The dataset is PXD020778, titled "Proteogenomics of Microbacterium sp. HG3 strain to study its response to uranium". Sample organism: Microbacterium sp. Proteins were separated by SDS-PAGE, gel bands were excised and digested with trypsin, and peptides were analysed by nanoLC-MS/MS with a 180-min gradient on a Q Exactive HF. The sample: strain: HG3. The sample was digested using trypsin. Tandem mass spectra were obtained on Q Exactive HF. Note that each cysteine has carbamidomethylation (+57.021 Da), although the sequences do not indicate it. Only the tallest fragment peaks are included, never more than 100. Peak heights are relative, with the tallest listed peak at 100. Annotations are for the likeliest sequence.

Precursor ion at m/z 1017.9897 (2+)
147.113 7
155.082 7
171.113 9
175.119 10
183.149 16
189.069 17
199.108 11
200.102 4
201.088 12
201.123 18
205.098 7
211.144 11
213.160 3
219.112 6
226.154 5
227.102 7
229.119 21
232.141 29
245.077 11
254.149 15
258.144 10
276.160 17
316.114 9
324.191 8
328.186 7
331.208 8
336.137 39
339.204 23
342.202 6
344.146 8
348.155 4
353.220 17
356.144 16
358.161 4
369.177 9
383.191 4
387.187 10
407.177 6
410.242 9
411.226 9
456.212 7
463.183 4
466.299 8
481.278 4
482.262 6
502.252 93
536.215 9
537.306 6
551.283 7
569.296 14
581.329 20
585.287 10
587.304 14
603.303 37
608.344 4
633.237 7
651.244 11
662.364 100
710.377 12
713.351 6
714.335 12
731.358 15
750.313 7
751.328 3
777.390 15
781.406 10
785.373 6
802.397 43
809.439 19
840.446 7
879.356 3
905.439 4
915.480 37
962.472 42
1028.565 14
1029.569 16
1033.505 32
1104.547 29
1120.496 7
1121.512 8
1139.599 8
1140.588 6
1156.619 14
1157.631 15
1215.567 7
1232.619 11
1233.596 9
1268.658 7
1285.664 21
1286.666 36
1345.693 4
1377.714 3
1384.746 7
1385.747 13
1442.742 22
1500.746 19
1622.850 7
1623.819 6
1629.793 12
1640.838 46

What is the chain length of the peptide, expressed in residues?
18 residues.

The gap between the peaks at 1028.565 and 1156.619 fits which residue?
Taking the difference yields 128.054, in agreement with glutamine (Q), residue mass 128.059.

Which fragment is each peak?
147.11 -> y1; 276.16 -> y2; 502.25 -> y4; 603.30 -> y5; 731.36 -> y6; 802.40 -> y7; 915.48 -> y8; 1028.57 -> y9; 1156.62 -> y10; 1285.66 -> y11; 1384.75 -> y12; 189.07 -> b2; 336.14 -> b3; 407.18 -> b4; 536.22 -> b5; 651.24 -> b6; 750.31 -> b7; 879.36 -> b8; 1120.50 -> b10; 1233.60 -> b11; 258.14 -> y2-H2O; 387.19 -> y3-H2O; 585.29 -> y5-H2O; 713.35 -> y6-H2O; 714.34 -> y6-NH3; 785.37 -> y7-NH3; 1139.60 -> y10-NH3; 633.24 -> b6-H2O; 1215.57 -> b11-H2O; 316.11 -> int(AED); 344.15 -> int(EDV); 348.16 -> int(FAE); 356.14 -> int(PEE); 456.21 -> int(QTPE); 463.18 -> int(FAED); 1029.57 -> y9 iso1; 1157.63 -> y10 iso1

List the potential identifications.
- MGFAEDVEQILAQTPEEK [99%]

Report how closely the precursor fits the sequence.
Against the calculated m/z of 1017.9881, the error is +1.6 ppm.

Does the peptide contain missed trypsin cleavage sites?
No.

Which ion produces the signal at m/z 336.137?
At m/z 336.137 the ion is b3, which denotes the first 3 residues (MGF), charge 1+.

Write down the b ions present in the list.
b2, b3, b4, b5, b6, b7, b8, b10 and b11.